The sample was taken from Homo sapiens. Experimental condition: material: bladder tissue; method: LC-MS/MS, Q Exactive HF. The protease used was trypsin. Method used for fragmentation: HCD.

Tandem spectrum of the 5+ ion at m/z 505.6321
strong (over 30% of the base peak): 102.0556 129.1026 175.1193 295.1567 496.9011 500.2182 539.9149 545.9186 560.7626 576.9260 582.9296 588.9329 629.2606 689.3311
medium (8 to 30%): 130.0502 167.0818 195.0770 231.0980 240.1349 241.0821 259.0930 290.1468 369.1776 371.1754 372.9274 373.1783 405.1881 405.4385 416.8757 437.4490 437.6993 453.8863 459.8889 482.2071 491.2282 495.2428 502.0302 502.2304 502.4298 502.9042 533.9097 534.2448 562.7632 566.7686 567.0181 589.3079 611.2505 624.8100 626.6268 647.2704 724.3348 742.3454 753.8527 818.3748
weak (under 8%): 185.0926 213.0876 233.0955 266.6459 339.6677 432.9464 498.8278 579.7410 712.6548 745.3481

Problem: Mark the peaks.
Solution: y1 175.1193, y2 290.1468, y5^2 266.6459, y6 589.3079, y6^2 295.1567, y9^2 495.2428, y10^2 560.7626, y11^2 624.8100, y11^3 416.8757, y12^2 689.3311, y12^3 459.8889, y13^2 753.8527, y13^3 502.9042, y14^2 818.3748, y14^3 545.9186, y15^3 588.9329, y16^3 626.6268, y18^3 712.6548, b5 647.2704, b3-18 371.1754, b4-18 500.2182, b5-18 629.2606, b6-18 742.3454, a1 102.0556, a2 233.0955, p-18^5 502.0302, p-17^5 502.2304, internal-EE-28 231.0980, internal-EE-18 241.0821, internal-EE 259.0930, p-17^5+i 502.4298

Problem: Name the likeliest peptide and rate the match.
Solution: EMKEELEEEEKMREDGGGKDR
Match confidence: 99%
Could also be: nothing close

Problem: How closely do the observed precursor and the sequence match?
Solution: theoretical_mz=505.6316; error=+0.9 ppm.

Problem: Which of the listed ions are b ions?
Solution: b5.

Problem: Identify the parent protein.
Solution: Rhomboid-related protein 2 (RHBDL2, Q9NX52), residues 19 to 39.

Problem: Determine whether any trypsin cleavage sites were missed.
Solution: The count is 4, after K3, K11, R13 and K19.